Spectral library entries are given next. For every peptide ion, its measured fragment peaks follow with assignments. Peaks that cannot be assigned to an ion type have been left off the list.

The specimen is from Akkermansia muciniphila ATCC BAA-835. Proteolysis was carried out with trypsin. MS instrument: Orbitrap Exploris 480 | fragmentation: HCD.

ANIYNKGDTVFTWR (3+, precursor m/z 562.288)
120.0807	20	immonium F
136.0755	20	immonium Y
158.0923	6	a2
159.0924	5	immonium W
169.0607	16	b2-NH3
175.1187	13	y1
186.0872	52	b2
243.1445	8	int NK
249.1575	6	int IY-CO
277.1551	5	int IY
278.1133	4	int YN
299.1733	5	b3
305.1619	5	y4^2+
344.1710	6	y2-NH3
361.1989	12	y2
445.2147	6	b4-NH3
462.2454	32	y3
519.2905	5	int IYNK
555.2907	18	y9^2+
609.3145	100	y4
612.3138	17	b11^2+
684.8383	4	y11-H2O^2+
685.3340	8	y11-NH3^2+
693.8423	30	y11^2+
708.3806	18	y5
750.3836	14	y12^2+
809.4288	16	y6
859.3869	6	b8-NH3
876.4203	4	b8
924.4521	11	y7
960.4493	9	b9-NH3
963.4731	5	y8-H2O
977.4630	7	b9
981.4786	55	y8
1109.5779	10	y9
1223.6089	7	b11
How sure: very high

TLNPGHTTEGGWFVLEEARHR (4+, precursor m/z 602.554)
110.0712	15	immonium H
120.0808	8	immonium F
159.0914	6	immonium W
175.1189	16	y1
187.1440	100	a2
212.1025	5	int NP
215.1390	24	b2
228.1345	5	int LN
292.1397	5	int PGH
455.7458	5	y7^2+
505.2823	7	y8^2+
578.8142	12	y9^2+
642.3188	15	y16^3+
661.3237	7	y17^3+
693.6778	36	y18^3+
728.8771	18	y12^2+
731.6903	20	y19^3+
793.3982	12	y13^2+
843.9216	26	y14^2+
894.4482	42	y15^2+
962.9720	13	y16^2+
991.4854	12	y17^2+
How sure: very high

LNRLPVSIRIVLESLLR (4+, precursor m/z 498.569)
102.0552	8	immonium E
173.1288	3	int SI-CO
175.1191	13	y1
192.6210	2	b3^2+
201.1243	4	int SI
249.1615	4	b4^2+
271.1791	3	y2-NH3
288.2024	15	y2
297.6890	27	b5^2+
356.2381	4	a3
384.2342	14	b3
401.2867	10	y3
488.3198	36	y4
525.3264	10	b9^2+
549.8573	3	y9^2+
573.3611	2	b10-NH3^2+
581.8766	14	b10^2+
588.7129	4	y15^3+
589.0469	7	y15^3+ isotope
599.3504	5	y5-H2O
600.3362	3	y5-NH3
606.3962	6	y10^2+
617.3561	16	y5
626.7270	40	y16^3+
631.4082	34	b11^2+
640.9078	10	y11-H2O^2+
649.9108	100	y11^2+
687.9488	24	b12^2+
690.4401	3	y12-H2O^2+
690.9283	2	y12-NH3^2+
693.4406	2	b6
699.4432	18	y12^2+
730.4422	4	y6
738.9720	6	y13-H2O^2+
747.9723	14	y13^2+
748.4713	15	y13^2+ isotope
752.4742	17	b13^2+
786.9850	4	b14-H2O^2+
795.9903	8	b14^2+
811.5084	4	y7-H2O
829.5037	3	y7
942.6029	3	y8
How sure: very high

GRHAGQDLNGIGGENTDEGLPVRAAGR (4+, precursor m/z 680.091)
110.0716	2	immonium H
169.1336	2	int PV-CO
175.1189	2	y1
197.1286	2	int PV
304.1559	2	b6^2+
361.6697	22	b7^2+
363.7213	2	y7^2+
404.2151	4	b4-H2O
418.2119	9	b8^2+
422.2218	2	b4
448.7737	5	y9^2+
466.2292	2	b9-H2O^2+
475.2326	10	b9^2+
494.7377	3	b10-H2O^2+
495.2329	4	b10-NH3^2+
503.7442	36	b10^2+
513.2962	13	y10^2+
551.7736	3	b11-NH3^2+
560.2866	6	b11^2+
570.8105	5	y11^2+
580.2868	2	b12-NH3^2+
588.7973	3	b12^2+
607.3058	3	b6
621.3333	6	y12^2+
669.8394	2	y13-NH3^2+
675.5887	2	precursor-H2O^4+
675.8396	3	precursor-NH3^4+
678.3545	12	y13^2+
709.4092	3	y7-NH3
722.3327	11	b7
742.8738	4	y14^2+
771.3870	15	y15^2+
790.8951	3	y16-H2O^2+
791.3903	6	y16-NH3^2+
799.8970	100	y16^2+
835.4175	5	b8
856.4429	8	y17^2+
884.9523	15	y18^2+
933.4662	3	y19-NH3^2+
941.9725	11	y19^2+
949.4561	3	b9
1006.4791	11	b10
1119.5679	2	b11
How sure: very high